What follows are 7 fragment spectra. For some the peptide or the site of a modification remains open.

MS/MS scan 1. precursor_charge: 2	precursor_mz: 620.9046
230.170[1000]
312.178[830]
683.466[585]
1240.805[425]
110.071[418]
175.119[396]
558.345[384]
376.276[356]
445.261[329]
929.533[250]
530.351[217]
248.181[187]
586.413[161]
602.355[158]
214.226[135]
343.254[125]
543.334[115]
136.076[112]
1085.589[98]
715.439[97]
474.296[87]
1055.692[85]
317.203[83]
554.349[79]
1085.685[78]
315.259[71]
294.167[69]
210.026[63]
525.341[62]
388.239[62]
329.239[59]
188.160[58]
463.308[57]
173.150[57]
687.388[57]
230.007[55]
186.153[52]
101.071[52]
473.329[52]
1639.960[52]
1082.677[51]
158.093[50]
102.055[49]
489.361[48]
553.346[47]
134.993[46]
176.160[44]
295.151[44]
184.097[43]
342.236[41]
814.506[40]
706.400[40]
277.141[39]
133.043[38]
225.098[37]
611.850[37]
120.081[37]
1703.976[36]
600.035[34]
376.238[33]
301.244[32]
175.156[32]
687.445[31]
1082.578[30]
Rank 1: no reliable match

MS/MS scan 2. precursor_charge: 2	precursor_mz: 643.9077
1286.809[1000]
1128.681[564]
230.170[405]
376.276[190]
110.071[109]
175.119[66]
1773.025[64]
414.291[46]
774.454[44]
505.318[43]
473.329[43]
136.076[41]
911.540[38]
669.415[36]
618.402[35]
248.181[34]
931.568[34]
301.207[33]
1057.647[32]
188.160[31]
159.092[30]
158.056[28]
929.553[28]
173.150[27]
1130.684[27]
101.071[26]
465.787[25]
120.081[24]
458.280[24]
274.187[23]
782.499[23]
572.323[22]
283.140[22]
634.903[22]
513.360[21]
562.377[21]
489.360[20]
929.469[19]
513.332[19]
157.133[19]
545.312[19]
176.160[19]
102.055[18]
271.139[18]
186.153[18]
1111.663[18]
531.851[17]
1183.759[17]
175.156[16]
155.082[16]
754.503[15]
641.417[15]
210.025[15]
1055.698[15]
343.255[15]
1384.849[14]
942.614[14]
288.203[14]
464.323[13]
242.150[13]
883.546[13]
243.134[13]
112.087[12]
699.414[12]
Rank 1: no confident match

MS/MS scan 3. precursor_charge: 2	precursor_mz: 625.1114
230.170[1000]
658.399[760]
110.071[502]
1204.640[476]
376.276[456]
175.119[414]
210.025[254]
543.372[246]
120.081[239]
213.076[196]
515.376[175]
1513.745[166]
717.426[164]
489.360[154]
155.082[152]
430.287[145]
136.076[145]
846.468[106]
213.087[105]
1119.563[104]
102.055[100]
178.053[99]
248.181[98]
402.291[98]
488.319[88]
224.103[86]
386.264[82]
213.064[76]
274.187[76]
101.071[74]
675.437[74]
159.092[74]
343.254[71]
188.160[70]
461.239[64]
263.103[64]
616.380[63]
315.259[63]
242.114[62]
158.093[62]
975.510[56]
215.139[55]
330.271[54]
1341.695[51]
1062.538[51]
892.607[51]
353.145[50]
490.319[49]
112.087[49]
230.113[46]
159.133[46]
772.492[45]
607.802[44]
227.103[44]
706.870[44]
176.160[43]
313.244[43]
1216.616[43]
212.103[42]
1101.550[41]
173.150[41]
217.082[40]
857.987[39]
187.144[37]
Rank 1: no reliable match

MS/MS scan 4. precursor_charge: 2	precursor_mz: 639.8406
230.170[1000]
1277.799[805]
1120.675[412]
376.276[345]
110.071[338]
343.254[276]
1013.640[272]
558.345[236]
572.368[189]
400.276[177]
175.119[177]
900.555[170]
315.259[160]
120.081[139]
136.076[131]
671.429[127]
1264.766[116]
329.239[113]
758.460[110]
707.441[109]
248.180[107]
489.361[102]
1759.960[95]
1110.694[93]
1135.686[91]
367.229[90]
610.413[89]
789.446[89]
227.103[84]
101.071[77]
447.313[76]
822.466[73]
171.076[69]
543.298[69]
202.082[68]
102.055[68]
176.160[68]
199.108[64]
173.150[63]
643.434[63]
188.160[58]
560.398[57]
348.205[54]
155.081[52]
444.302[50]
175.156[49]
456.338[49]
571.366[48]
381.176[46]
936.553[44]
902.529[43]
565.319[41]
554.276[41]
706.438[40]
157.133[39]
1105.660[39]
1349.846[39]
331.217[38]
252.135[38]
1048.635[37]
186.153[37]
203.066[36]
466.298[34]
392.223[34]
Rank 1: [TMT6plex]-LTNLSSNSDV 0.55
Fragment ions:
343.254 → b1
444.302 → b2
558.345 → b3
671.429 → b4
758.460 → b5
315.259 → a1
643.434 → a4
230.170 → whole tag

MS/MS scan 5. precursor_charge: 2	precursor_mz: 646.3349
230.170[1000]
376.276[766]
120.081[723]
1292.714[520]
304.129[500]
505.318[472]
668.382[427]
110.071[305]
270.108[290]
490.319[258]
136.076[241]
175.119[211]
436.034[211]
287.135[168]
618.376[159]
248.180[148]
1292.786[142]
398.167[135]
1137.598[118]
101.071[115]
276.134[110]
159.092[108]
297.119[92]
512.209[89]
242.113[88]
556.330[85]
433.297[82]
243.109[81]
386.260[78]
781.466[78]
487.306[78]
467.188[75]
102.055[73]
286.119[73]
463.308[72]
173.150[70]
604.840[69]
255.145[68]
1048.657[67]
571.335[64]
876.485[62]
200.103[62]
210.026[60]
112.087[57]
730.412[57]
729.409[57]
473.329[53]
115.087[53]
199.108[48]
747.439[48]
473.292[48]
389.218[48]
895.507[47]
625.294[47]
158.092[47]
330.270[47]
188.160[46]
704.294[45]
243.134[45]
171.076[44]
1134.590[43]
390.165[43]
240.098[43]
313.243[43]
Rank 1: none found

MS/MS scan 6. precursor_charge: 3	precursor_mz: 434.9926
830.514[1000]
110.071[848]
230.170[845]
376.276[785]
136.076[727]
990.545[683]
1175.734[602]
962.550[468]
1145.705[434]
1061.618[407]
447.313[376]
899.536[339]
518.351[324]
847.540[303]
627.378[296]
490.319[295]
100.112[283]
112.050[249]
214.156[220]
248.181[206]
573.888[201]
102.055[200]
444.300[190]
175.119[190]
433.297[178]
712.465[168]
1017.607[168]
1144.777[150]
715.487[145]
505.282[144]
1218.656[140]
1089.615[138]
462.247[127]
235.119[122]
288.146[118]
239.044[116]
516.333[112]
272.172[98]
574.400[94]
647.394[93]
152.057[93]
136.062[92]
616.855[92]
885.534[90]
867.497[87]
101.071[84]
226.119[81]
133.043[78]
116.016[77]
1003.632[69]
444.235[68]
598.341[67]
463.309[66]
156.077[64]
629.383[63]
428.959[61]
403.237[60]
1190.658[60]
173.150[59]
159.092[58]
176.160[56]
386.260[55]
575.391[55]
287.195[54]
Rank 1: no peptide assigned

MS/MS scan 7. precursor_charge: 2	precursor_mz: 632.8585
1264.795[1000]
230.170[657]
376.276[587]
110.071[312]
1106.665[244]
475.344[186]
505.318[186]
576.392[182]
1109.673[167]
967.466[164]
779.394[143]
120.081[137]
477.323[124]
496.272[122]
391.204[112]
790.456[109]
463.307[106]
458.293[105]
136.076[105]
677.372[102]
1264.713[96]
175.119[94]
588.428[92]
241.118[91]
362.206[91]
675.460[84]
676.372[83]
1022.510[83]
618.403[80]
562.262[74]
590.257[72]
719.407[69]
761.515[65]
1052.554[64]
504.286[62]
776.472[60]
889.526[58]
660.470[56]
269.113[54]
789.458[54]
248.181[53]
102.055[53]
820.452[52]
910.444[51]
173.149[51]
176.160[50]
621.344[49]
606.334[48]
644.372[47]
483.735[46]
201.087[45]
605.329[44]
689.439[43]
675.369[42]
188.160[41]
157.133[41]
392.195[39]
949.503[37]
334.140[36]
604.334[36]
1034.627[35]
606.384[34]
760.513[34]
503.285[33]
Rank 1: not identified

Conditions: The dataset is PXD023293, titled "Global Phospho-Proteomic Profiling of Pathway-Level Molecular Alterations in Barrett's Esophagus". Source organism: Homo sapiens. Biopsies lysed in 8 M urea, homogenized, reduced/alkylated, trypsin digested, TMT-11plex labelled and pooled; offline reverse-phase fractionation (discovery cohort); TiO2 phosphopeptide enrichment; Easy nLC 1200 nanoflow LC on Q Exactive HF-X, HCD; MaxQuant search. Enzyme used for proteolysis: trypsin. Recorded on Q Exactive HF-X. These are deconvoluted peaks, so an ion of higher charge, the precursor included, can appear at its 1+ m/z.